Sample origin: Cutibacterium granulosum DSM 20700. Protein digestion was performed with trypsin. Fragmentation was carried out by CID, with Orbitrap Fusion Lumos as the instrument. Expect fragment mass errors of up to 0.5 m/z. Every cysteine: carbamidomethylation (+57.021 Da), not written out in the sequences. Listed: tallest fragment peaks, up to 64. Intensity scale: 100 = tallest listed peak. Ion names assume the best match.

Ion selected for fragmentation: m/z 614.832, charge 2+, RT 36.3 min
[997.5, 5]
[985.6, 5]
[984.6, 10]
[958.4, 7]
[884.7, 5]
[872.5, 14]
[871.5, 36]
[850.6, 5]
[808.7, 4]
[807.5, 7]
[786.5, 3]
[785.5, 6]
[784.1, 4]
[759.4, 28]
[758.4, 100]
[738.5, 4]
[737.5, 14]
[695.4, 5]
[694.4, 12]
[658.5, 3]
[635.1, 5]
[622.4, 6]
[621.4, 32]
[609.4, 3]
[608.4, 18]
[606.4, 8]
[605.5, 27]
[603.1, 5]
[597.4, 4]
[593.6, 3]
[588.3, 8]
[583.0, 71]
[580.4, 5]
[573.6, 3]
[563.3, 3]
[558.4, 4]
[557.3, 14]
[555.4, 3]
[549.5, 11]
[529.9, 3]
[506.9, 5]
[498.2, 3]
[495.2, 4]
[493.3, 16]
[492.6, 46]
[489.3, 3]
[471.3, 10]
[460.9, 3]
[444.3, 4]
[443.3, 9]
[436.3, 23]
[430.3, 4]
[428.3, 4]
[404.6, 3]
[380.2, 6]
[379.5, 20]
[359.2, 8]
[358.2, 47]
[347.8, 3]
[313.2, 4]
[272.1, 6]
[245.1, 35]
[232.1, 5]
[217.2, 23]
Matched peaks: 217.2 is a2; 232.1 is y2; 245.1 is b2; 358.2 is b3; 359.2 is b3 13C; 436.3 is y7^2; 443.3 is a4; 471.3 is b4; 549.5 is y9^2; 608.4 is b5; 609.4 is b5 13C; 621.4 is y5; 622.4 is y5 13C; 737.5 is b6; 738.5 is b6 13C; 758.4 is y6; 759.4 is y6 13C; 850.6 is b7; 871.5 is y7; 872.5 is y7 13C; 984.6 is y8; 985.6 is y8 13C; 997.5 is b8
Best match: MLIIHEIM[Oxidation]GR
Match confidence: 99%
Modified residues: oxidation on M8
Explained intensity: 56%
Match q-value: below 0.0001
Protein: Pyrophosphate--fructose 6-phosphate 1-phosphotransferase (pfp, U1FG64)
Observed mass: 1227.649 Da